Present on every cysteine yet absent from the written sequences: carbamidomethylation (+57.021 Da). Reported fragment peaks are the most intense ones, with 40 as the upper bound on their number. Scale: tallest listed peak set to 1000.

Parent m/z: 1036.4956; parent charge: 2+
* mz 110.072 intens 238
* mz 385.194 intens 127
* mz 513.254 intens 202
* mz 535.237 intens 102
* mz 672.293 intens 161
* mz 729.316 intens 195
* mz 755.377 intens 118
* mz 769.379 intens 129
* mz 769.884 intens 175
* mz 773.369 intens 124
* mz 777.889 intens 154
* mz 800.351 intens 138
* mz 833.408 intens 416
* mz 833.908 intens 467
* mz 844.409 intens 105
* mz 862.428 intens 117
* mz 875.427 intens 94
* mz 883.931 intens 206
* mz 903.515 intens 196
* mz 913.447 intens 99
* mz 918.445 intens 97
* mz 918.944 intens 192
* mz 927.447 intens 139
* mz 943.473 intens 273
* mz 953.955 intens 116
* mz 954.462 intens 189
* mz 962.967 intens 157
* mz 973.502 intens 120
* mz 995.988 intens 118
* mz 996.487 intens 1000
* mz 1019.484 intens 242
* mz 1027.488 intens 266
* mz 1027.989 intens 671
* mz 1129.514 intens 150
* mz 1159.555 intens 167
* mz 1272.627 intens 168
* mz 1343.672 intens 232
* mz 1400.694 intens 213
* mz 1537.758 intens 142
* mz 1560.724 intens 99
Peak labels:
- 535.24: y5
- 672.29: y6
- 729.32: y7
- 800.35: y8
- 913.45: y9
- 1129.51: y11
- 385.19: b3
- 513.25: b4
- 773.37: b6
- 844.41: b7
- 943.47: b8
- 1159.56: b10
- 1272.63: b11
- 1343.67: b12
- 1400.69: b13
- 1537.76: b14
- 769.38: b14++
- 833.41: b15++
- 883.93: b16++
- 927.45: b17++
- 962.97: b18++
- 875.43: b16-NH3++
- 918.45: b17-H2O++
- 918.94: b17-NH3++
- 953.96: b18-H2O++
- 954.46: b18-NH3++
- 1027.49: parent-H2O++
- 1027.99: parent-NH3++
- 110.07: H immonium
- 769.88: b14++ isotope
- 833.91: b15++ isotope
Call: NNRQPYAVSELAGHQTSAE [99%]
Modified residues: none | Molecular formula: C86H134N28O32 | Share of listed intensity explained: 74%

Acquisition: organism=Homo sapiens. The sample: method: Q Exactive, LC-MS/MS. The technique used to fragment the peptides was HCD.